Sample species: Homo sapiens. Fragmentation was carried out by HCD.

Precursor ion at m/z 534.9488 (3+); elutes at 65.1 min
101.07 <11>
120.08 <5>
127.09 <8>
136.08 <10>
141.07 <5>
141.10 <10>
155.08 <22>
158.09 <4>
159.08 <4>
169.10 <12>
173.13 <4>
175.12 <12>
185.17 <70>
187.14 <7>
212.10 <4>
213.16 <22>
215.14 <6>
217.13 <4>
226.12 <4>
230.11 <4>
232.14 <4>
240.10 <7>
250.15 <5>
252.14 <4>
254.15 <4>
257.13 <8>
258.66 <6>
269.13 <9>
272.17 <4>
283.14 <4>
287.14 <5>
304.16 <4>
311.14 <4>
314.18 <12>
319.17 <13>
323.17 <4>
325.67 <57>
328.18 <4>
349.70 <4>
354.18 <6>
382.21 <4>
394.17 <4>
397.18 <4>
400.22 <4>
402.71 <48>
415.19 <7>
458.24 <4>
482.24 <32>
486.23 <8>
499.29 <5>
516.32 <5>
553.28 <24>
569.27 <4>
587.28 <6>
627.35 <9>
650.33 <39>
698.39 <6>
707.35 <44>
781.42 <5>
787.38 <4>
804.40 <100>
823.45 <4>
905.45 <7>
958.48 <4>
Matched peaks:
| m/z | ion |
|---|---|
| 175.12 | y1 |
| 232.14 | y2 |
| 319.17 | y3 |
| 482.24 | y4 |
| 553.28 | y5 |
| 650.33 | y6 |
| 325.67 | y6 2+ |
| 707.35 | y7 |
| 354.18 | y7 2+ |
| 804.40 | y8 |
| 402.71 | y8 2+ |
| 905.45 | y9 |
| 213.16 | b2 |
| 499.29 | b5 |
| 627.35 | b6 |
| 698.39 | b7 |
| 158.09 | y1-NH3 |
| 787.38 | y8-NH3 |
| 958.48 | y10-H2O |
| 781.42 | b8-H2O |
| 185.17 | a2 |
| 127.09 | internal-PG-CO |
| 141.07 | internal-GT-H2O |
| 141.10 | internal-PA-CO |
| 155.08 | internal-PG |
| 159.08 | internal-GT |
| 169.10 | internal-PA |
| 212.10 | internal-TQ-H2O |
| 226.12 | internal-GPA |
| 230.11 | internal-TQ |
| 252.14 | internal-PGP |
| 257.13 | internal-QQ |
| 269.13 | internal-GTQ-H2O |
| 287.14 | internal-GTQ |
| 323.17 | internal-PGPA |
| 400.22 | internal-IGTQ |
| 415.19 | internal-GTQQ |
| 486.23 | internal-PGPAY |
| 101.07 | immonium Q |
| 136.08 | immonium Y |
Suggested sequence: VIGTQQATPGPAYSGR (confidence 99%)
Elemental formula: C69H111N21O23
Bond coverage: 12 of 15
Precursor neutral mass: 1601.825 Da